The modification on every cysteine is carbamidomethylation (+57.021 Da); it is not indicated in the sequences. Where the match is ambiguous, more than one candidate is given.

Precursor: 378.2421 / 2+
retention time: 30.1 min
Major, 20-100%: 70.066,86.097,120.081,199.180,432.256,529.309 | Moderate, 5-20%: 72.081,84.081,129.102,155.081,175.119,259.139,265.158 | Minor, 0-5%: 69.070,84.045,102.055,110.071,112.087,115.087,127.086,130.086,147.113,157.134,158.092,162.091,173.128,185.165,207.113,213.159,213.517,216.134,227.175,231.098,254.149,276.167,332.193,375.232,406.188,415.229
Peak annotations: 175.12 -> y1, 276.17 -> y2, 375.23 -> y3, 432.26 -> y4, 529.31 -> y5, 265.16 -> y5^2+, 227.18 -> b2, 158.09 -> y1-17, 259.14 -> y2-17, 415.23 -> y4-17, 199.18 -> a2, 127.09 -> internal-PG-28, 155.08 -> internal-PG, 254.15 -> internal-PGV, 70.07 -> P immonium, 72.08 -> V immonium, 86.10 -> L/I immonium, 112.09 -> R-17 immonium
Sequence: ILPGVTR (prob. 0.95)
Elemental formula: C34H62N10O9 | Theoretical neutral mass: 754.4701 Da | Precursor mass error: -0.6 ppm | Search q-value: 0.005 | Protein: Probable branched-chain-amino-acid aminotransferase (SAMN04488557_4014, A0A1I7NWG9) | Residues: 206-212 | Precursor neutral mass: 754.470 Da

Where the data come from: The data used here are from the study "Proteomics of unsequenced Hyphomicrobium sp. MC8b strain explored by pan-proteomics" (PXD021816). organism=Hyphomicrobium sp. MC8b. Protein digestion was performed with trypsin. The mass spectrometer used for acquisition was Q Exactive HF.